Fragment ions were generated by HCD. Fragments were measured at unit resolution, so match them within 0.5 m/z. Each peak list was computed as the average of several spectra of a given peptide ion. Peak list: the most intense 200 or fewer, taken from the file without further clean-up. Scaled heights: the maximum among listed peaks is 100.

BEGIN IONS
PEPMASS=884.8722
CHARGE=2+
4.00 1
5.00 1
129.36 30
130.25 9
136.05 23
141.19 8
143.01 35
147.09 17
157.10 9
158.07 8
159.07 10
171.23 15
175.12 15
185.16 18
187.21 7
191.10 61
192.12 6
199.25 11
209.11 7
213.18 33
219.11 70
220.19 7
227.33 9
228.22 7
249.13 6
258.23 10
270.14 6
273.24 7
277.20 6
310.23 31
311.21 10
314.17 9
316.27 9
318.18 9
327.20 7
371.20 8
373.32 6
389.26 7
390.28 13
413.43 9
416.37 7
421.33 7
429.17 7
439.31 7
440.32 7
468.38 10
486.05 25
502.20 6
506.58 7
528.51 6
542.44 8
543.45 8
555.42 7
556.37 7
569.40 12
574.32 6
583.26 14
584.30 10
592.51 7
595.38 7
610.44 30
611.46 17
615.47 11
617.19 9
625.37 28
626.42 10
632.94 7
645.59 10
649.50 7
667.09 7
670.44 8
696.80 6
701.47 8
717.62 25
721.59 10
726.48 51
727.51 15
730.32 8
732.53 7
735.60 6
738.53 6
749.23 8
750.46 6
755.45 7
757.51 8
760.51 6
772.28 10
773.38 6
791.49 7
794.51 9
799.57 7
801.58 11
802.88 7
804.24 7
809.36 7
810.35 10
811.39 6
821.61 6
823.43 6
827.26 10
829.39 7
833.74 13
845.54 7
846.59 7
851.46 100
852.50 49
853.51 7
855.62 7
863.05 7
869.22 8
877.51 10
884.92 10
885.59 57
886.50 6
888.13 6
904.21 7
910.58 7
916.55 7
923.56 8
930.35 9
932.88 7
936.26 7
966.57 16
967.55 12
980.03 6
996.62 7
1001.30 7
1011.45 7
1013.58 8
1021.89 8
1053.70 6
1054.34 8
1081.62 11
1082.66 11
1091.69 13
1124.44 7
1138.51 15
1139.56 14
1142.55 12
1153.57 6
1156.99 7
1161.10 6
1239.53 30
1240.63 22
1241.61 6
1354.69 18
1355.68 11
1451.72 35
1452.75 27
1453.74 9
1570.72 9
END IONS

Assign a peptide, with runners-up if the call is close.
1. SMVPDTGDDPEWEYK [high]

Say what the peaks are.
136.05 = Y immonium, 147.09 = y1, 159.07 = W immonium, 191.10 = a2, 219.11 = b2, 310.23 = y2, 318.18 = b3, 421.33 = y3-H2O, 439.31 = y3, 502.20 = a5, 625.37 = y4, 626.42 = y4 isotope, 670.44 = b7-H2O, 726.48 = y12++, 851.46 = y6, 852.50 = y6 isotope, 966.57 = y7, 967.55 = y7 isotope, 1081.62 = y8, 1138.51 = y9, 1139.56 = y9 isotope, 1239.53 = y10, 1240.63 = y10 isotope, 1354.69 = y11, 1355.68 = y11 isotope, 1451.72 = y12, 1452.75 = y12 isotope

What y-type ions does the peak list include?
y1, y2, y3, y4, y6, y7, y8, y9, y10, y11 and y12.

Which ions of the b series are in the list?
b2 and b3.

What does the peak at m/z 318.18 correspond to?
The ion b3 gives the peak at m/z 318.18; it corresponds to the first 3 residues (SMV), charge 1+.